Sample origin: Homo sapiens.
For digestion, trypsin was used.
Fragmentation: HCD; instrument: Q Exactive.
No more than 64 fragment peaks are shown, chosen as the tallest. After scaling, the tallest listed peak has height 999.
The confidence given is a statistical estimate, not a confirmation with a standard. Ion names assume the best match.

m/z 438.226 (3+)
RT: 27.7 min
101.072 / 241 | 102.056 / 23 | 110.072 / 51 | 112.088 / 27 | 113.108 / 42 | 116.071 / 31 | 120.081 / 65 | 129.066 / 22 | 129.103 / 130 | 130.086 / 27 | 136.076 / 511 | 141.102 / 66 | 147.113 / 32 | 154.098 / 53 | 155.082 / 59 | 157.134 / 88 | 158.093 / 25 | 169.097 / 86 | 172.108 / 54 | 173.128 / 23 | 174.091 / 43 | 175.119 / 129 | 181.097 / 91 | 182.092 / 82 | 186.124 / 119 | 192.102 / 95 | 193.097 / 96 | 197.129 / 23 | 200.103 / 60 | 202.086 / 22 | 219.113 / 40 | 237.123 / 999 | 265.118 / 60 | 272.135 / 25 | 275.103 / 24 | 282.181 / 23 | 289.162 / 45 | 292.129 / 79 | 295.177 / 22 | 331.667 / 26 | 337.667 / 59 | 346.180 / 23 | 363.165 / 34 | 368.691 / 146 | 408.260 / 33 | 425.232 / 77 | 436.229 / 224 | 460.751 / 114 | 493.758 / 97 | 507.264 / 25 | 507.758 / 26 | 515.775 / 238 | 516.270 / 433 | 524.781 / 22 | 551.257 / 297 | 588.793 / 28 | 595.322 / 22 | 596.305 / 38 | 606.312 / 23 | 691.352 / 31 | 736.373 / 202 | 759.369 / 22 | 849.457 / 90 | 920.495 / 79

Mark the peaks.
237.123 a2, 136.076 imm Y, 516.270 y8-NH3(2+), 551.257 y4, 101.072 imm Q, 515.775 y8-H2O(2+), 436.229 y3, 736.373 y5, 368.691 y5(2+), 175.119 y1, 460.751 y7(2+), 849.457 y6, 292.129 int(YQ), 920.495 y7, 425.232 y6(2+), 120.081 imm F, 265.118 b2, 200.103 int(QA), 172.108 int(QA-CO), 289.162 y2, 363.165 int(YQA), 112.088 imm R-NH3, 272.135 y2-NH3, 158.093 y1-NH3, 606.312 y9(2+), 524.781 y8(2+)

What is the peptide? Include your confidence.
TYQAIK(cam)DFNR
Confidence: very likely, 90%
Not ruled out: none found

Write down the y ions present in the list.
y1, y2, y3, y4, y5, y6, y7, y8 and y9.

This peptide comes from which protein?
Acetyl-CoA carboxylase 1 (ACACA, Q13085), residues 2026 to 2035.